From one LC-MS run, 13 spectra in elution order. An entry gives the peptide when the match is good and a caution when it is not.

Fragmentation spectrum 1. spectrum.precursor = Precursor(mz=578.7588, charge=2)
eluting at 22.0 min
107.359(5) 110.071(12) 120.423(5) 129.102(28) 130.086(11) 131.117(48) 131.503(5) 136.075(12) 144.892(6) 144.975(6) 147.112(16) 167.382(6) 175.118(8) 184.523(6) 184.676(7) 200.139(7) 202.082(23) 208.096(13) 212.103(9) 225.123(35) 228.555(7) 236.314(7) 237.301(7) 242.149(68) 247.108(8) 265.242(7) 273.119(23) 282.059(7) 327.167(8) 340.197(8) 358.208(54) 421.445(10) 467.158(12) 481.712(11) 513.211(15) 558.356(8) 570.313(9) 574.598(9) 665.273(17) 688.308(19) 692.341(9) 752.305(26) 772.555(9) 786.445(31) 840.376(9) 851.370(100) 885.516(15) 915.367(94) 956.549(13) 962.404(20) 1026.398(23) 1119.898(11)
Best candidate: IQYSC(+57.02)M(+15.99)PNK (0.99)
Molecular formula: C48H77N13O16S2
Annotated peaks: y1-H2O+ at 129.102 | y1-NH3+ at 130.086 | Y immonium at 136.075 | y1+ at 147.112 | b2-NH3+ at 225.123 | b2+ at 242.149 | y3-H2O+ at 340.197 | y3+ at 358.208 | y8-H2O++ at 513.211 | y5+ at 665.273 | y6-CH4SO+ at 688.308 | y6+ at 752.305 | y7-CH4SO+ at 851.370 | y7+ at 915.367 | y8-NH3+ at 1026.398

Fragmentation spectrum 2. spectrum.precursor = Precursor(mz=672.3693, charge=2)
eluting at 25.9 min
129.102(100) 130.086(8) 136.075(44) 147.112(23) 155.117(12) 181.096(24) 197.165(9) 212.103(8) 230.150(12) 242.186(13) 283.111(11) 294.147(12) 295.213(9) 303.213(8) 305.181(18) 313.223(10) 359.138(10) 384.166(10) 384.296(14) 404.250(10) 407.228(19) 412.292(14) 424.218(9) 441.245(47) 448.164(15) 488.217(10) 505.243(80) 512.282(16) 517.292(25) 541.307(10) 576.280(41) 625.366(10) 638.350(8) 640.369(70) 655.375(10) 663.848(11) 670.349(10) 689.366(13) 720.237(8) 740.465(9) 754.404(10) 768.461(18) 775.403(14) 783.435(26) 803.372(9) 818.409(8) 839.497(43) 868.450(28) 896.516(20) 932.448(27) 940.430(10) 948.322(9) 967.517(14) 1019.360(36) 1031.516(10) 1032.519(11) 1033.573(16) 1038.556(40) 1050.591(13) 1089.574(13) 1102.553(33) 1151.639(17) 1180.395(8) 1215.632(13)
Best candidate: KLAVNEIAPNM(+15.99)K (0.99)
Molecular formula: C58H102N16O18S
Annotated peaks: y1-H2O+ at 129.102 | y1-NH3+ at 130.086 | y1+ at 147.112 | y2-CH4SO+ at 230.150 | b2+ at 242.186 | y2+ at 294.147 | b3-H2O+ at 295.213 | b3+ at 313.223 | PNM(+15.99) internal at 359.138 | a4+ at 384.296 | b4+ at 412.292 | y4-CH4SO+ at 441.245 | y4-NH3+ at 488.217 | y4+ at 505.243 | y5-CH4SO+ at 512.282 | y5+ at 576.280 | y6-CH4SO+ at 625.366 | b6-NH3+ at 638.350 | prec-CH4SO++ at 640.369 | b6+ at 655.375 | y6+ at 689.366 | a7+ at 740.465 | y7-CH4SO+ at 754.404 | b7+ at 768.461 | y7+ at 818.409 | b8+ at 839.497 | y8-CH4SO+ at 868.450 | y8+ at 932.448 | y9-CH4SO+ at 967.517 | y9+ at 1031.516 | y9+ iso1 at 1032.519 | b10-NH3+ at 1033.573 | y10-CH4SO+ at 1038.556 | b10+ at 1050.591 | y10+ at 1102.553 | y11-CH4SO+ at 1151.639 | y11+ at 1215.632

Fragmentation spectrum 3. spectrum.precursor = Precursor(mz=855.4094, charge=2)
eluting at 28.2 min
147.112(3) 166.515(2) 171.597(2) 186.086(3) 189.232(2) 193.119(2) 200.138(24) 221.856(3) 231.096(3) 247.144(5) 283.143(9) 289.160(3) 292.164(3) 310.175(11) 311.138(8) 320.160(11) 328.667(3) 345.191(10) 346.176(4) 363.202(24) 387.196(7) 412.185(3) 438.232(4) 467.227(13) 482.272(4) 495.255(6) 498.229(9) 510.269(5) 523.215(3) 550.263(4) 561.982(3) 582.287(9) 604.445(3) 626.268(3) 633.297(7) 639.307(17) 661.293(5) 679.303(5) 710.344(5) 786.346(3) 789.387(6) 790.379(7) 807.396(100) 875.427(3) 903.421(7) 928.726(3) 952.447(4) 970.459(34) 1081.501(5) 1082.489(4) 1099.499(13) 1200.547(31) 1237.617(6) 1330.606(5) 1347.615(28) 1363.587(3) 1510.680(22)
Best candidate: AKYFTEYPAGSGQYK (0.99)
Molecular formula: C80H112N18O24
Annotated peaks: y1+ at 147.112 | GQ internal at 186.086 | b2+ at 200.138 | TE internal at 231.096 | YF-CO internal at 283.143 | y2-H2O+ at 292.164 | y2+ at 310.175 | YF internal at 311.138 | b3-H2O+ at 345.191 | b3-NH3+ at 346.176 | b3+ at 363.202 | YFT internal at 412.185 | y3+ at 438.232 | a4+ at 482.272 | y4+ at 495.255 | PAGSGQ internal at 498.229 | b4+ at 510.269 | y5+ at 582.287 | y6+ at 639.307 | y7+ at 710.344 | y8-H2O+ at 789.387 | y8+ at 807.396 | a7+ at 875.427 | b7+ at 903.421 | y9-H2O+ at 952.447 | y9+ at 970.459 | y10+ at 1099.499 | y11+ at 1200.547 | y12+ at 1347.615 | y13+ at 1510.680

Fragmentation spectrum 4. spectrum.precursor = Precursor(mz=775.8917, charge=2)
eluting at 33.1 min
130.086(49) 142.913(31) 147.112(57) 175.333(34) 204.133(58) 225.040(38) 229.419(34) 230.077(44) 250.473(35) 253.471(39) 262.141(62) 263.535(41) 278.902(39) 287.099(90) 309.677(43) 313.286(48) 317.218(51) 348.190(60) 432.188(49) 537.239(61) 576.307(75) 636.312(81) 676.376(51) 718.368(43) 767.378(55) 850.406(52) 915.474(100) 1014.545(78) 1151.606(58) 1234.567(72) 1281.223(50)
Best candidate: DNGIHVVDSPAEIGK (0.99)
Molecular formula: C66H107N19O24
Annotated peaks: y1-NH3+ at 130.086 | y1+ at 147.112 | y2+ at 204.133 | b2+ at 230.077 | b3+ at 287.099 | y3+ at 317.218 | b5+ at 537.239 | y11++ at 576.307 | b6+ at 636.312 | prec-NH3++ at 767.378 | b8+ at 850.406 | y9+ at 915.474 | y10+ at 1014.545 | y11+ at 1151.606 | b12+ at 1234.567

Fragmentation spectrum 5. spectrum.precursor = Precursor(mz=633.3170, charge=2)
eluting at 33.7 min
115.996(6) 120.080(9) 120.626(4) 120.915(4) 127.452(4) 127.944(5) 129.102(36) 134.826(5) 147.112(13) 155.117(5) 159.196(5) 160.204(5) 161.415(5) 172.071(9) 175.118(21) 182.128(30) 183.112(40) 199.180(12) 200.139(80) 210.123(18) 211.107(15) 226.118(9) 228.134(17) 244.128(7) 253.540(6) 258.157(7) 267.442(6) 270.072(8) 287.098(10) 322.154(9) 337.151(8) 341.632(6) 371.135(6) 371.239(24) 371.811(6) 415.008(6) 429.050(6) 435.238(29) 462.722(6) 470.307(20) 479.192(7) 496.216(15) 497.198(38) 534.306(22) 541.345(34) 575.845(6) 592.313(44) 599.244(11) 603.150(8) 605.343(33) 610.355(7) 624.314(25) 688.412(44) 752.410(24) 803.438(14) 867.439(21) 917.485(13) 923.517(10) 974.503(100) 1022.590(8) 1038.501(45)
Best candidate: QVGNDFAVIM(+15.99)R (0.99)
Molecular formula: C54H88N16O17S
Annotated peaks: F immonium at 120.080 | y1+ at 175.118 | a2+ at 200.139 | b2-H2O+ at 210.123 | b2-NH3+ at 211.107 | b2+ at 228.134 | y2-CH4SO+ at 258.157 | GND internal at 287.098 | y2+ at 322.154 | y3-CH4SO+ at 371.239 | y3+ at 435.238 | y4-CH4SO+ at 470.307 | b5-H2O+ at 496.216 | b5-NH3+ at 497.198 | y4+ at 534.306 | y5-CH4SO+ at 541.345 | y5+ at 605.343 | prec-H2O++ at 624.314 | y6-CH4SO+ at 688.412 | y6+ at 752.410 | y7-CH4SO+ at 803.438 | y7+ at 867.439 | y8-CH4SO+ at 917.485 | y9-CH4SO+ at 974.503 | y9+ at 1038.501

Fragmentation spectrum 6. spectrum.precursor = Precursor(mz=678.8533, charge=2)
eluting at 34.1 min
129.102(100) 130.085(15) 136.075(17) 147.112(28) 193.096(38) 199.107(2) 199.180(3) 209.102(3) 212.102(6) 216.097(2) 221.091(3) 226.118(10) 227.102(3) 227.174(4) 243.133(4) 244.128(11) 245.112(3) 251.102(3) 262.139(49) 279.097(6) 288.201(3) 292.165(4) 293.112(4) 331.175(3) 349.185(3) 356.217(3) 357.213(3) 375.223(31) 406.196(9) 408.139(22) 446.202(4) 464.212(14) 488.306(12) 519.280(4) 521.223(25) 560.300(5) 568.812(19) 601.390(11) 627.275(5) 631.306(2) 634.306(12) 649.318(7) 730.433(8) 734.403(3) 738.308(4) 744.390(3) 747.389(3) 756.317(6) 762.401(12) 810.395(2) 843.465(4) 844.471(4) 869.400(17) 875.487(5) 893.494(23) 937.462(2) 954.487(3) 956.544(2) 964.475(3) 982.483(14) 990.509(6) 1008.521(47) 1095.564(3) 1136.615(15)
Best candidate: GYKDYELIIDK (0.99)
Molecular formula: C63H97N13O20
Annotated peaks: y1-H2O+ at 129.102 | y1-NH3+ at 130.085 | Y immonium at 136.075 | y1+ at 147.112 | a2+ at 193.096 | LI-CO internal at 199.180 | b2+ at 221.091 | LI internal at 227.174 | EL internal at 243.133 | y2-H2O+ at 244.128 | y2-NH3+ at 245.112 | DY-CO internal at 251.102 | y2+ at 262.139 | DY internal at 279.097 | YK internal at 292.165 | YE internal at 293.112 | b3-H2O+ at 331.175 | b3+ at 349.185 | ELI internal at 356.217 | y3-H2O+ at 357.213 | y3+ at 375.223 | YEL internal at 406.196 | DYE internal at 408.139 | b4-H2O+ at 446.202 | b4+ at 464.212 | y4+ at 488.306 | YELI internal at 519.280 | DYEL internal at 521.223 | y9-NH3++ at 560.300 | y9++ at 568.812 | y5+ at 601.390 | b5+ at 627.275 | y6+ at 730.433 | b6-H2O+ at 738.308 | b6+ at 756.317 | b7+ at 869.400 | y7-H2O+ at 875.487 | y7+ at 893.494 | a8+ at 954.487 | b8-H2O+ at 964.475 | b8+ at 982.483 | y8-H2O+ at 990.509 | y8+ at 1008.521 | b9+ at 1095.564 | y9+ at 1136.615

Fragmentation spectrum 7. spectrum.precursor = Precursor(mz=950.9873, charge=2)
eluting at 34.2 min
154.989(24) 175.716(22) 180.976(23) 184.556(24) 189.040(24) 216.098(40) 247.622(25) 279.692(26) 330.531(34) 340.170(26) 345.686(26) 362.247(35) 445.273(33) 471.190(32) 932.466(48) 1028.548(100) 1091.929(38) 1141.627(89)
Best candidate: TDSQTNLINNNAGIQAVK (0.60)
Annotated peaks: y4+ at 445.273 | y10+ at 1028.548 | y11+ at 1141.627

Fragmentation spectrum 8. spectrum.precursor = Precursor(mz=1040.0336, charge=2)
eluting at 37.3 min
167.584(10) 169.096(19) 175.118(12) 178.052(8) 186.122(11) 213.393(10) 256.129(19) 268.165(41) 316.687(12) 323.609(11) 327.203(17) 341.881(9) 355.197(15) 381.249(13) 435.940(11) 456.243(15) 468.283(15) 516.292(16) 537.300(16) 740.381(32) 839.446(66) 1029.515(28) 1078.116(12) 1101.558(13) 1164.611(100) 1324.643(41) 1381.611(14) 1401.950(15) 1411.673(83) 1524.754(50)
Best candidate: SISPAVLSC(+57.02)PLDVHSGNVAR (0.90)
Molecular formula: C88H147N27O29S
Annotated peaks: PA internal at 169.096 | y1+ at 175.118 | SPA internal at 256.129 | PAV internal at 268.165 | SPAV internal at 355.197 | PAVL internal at 381.249 | b5+ at 456.243 | PAVLS internal at 468.283 | y5+ at 516.292 | b6-H2O+ at 537.300 | y7+ at 740.381 | y8+ at 839.446 | y11+ at 1164.611 | y12+ at 1324.643 | y13+ at 1411.673 | y14+ at 1524.754

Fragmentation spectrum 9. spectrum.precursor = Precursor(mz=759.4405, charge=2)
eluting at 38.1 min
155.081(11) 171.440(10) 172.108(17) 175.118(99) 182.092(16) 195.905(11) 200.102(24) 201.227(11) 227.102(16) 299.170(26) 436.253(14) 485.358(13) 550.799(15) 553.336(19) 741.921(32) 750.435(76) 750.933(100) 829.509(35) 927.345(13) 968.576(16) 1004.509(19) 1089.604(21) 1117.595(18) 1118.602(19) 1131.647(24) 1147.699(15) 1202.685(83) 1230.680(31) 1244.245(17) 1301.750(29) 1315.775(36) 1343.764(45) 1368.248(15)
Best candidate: QAVAYREVSLLLR (0.99)
Molecular formula: C68H116N20O19
Annotated peaks: a2+ at 172.108 | y1+ at 175.118 | b2-H2O+ at 182.092 | b2+ at 200.102 | b3+ at 299.170 | prec-H2O++ at 750.435 | prec-NH3++ at 750.933 | y7+ at 829.509 | y8-NH3+ at 968.576 | b9+ at 1004.509 | a10+ at 1089.604 | b10+ at 1117.595 | b10+ iso1 at 1118.602 | y9-NH3+ at 1131.647 | y10-NH3+ at 1202.685 | b11+ at 1230.680 | y11-NH3+ at 1301.750 | a12+ at 1315.775 | b12+ at 1343.764

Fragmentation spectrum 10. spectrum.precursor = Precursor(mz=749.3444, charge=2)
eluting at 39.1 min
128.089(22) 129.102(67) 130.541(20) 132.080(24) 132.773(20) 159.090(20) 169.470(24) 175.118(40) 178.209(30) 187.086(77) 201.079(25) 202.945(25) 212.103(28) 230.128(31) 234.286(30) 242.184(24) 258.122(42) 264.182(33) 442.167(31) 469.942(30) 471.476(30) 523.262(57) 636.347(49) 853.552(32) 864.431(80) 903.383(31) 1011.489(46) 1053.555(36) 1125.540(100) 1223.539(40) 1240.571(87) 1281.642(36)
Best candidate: AWDNFNNLGQYR (0.99)
Molecular formula: C67H92N20O20
Annotated peaks: W immonium at 159.090 | y1+ at 175.118 | a2+ at 230.128 | b2+ at 258.122 | y4+ at 523.262 | y5+ at 636.347 | y7+ at 864.431 | y8+ at 1011.489 | y9+ at 1125.540 | y10-NH3+ at 1223.539 | y10+ at 1240.571

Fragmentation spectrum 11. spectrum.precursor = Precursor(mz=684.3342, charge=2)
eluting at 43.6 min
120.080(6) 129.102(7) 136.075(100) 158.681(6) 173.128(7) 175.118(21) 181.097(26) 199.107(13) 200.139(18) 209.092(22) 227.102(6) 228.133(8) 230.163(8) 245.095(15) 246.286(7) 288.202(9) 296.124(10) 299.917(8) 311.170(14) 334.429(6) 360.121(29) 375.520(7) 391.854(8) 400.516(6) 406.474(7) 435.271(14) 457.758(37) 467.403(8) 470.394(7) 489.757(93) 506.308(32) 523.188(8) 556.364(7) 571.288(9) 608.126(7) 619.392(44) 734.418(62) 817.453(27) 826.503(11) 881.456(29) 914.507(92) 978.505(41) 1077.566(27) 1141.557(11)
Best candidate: EPYPM(+15.99)DLAFLR (0.99)
Molecular formula: C63H94N14O18S
Annotated peaks: F immonium at 120.080 | Y immonium at 136.075 | y1+ at 175.118 | a2+ at 199.107 | b2-H2O+ at 209.092 | b2+ at 227.102 | PM(+15.99) internal at 245.095 | y2+ at 288.202 | PM(+15.99)D internal at 360.121 | y3+ at 435.271 | y8-CH4SO++ at 457.758 | y8++ at 489.757 | y4+ at 506.308 | YPM(+15.99)D internal at 523.188 | y9++ at 571.288 | y5+ at 619.392 | y6+ at 734.418 | y7-CH4SO+ at 817.453 | y7+ at 881.456 | y8-CH4SO+ at 914.507 | y8+ at 978.505 | y9-CH4SO+ at 1077.566

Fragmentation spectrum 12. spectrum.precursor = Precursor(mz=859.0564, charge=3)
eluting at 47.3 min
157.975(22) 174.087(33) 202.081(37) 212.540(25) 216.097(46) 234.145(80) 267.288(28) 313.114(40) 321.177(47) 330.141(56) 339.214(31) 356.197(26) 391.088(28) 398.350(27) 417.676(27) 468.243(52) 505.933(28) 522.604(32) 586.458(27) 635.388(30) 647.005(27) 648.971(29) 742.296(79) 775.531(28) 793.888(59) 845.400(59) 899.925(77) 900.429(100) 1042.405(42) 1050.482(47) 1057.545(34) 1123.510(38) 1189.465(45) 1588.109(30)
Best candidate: NSQFANDPDREEDVITEFFSSK (0.90)
Molecular formula: C111H163N29O42
Annotated peaks: a2+ at 174.087 | b2+ at 202.081 | SQ internal at 216.097 | y2+ at 234.145 | b3-NH3+ at 313.114 | y3+ at 321.177 | b3+ at 330.141 | y4+ at 468.243 | PDREED internal at 742.296 | y13++ at 793.888 | y7+ at 845.400 | y15++ at 899.925 | y15++ iso1 at 900.429 | y9+ at 1057.545 | y19++ at 1123.510

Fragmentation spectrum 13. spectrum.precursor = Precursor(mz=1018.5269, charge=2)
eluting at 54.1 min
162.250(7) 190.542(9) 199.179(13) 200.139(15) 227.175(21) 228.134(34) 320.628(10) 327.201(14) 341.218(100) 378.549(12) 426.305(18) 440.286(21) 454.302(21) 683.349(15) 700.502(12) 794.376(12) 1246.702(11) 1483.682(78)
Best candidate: LLNLVPTDMNLENFQFK (0.90)
Molecular formula: C93H146N22O27S
Annotated peaks: a2+ at 199.179 | LN-CO internal at 200.139 | b2+ at 227.175 | LN internal at 228.134 | NLV internal at 327.201 | b3+ at 341.218 | a4+ at 426.305 | LNLV internal at 440.286 | b4+ at 454.302 | y5+ at 683.349 | y6-H2O+ at 794.376 | y12+ at 1483.682

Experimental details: Sampled organism(s): Flavobacterium johnsoniae UW101. Conditions of this sample: strain: UW101; extract: SDS-PAGE gel bands, trypsin digest. Proteins were subjected to digestion with trypsin. Measurements were performed with Orbitrap Fusion Lumos as the instrument.